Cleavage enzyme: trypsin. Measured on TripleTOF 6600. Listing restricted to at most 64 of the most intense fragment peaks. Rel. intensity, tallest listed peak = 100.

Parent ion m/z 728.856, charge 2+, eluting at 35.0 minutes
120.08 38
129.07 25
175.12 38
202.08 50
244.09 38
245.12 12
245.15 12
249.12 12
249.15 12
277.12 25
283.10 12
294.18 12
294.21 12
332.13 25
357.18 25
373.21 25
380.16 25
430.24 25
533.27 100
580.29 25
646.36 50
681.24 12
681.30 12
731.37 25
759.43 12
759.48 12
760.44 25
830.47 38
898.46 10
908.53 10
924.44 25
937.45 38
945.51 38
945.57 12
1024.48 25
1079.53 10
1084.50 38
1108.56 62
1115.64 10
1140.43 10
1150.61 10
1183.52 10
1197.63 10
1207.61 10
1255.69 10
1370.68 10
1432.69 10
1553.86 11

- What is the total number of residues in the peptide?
  It contains 13 residues.

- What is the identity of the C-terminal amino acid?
  It is arginine (R).

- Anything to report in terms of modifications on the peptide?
  No modifications to list.

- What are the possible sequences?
  SNFYDALLAAESR (prob. 99%)

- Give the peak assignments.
  533.27 -> y5 | 1108.56 -> y10 | 202.08 -> b2 | 646.36 -> y6 | 120.08 -> immonium F | 175.12 -> y1 | 830.47 -> y8 | 945.51 -> y9 | 924.44 -> b8 | 245.12 -> y2-NH3 | 681.24 -> b6-NH3 | 759.43 -> y7

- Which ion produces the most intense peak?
  m/z 533.27 is y5: the last 5 residues (AAESR), charge 1+.

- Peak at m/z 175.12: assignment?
  That peak, m/z 175.12, is y1: the last residue (R), charge 1+.

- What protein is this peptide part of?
  Ribonuclease (LOC101488993, A0A1S2YD23), residues 534 to 546.

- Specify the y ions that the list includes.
  y1, y5, y6, y7, y8, y9 and y10.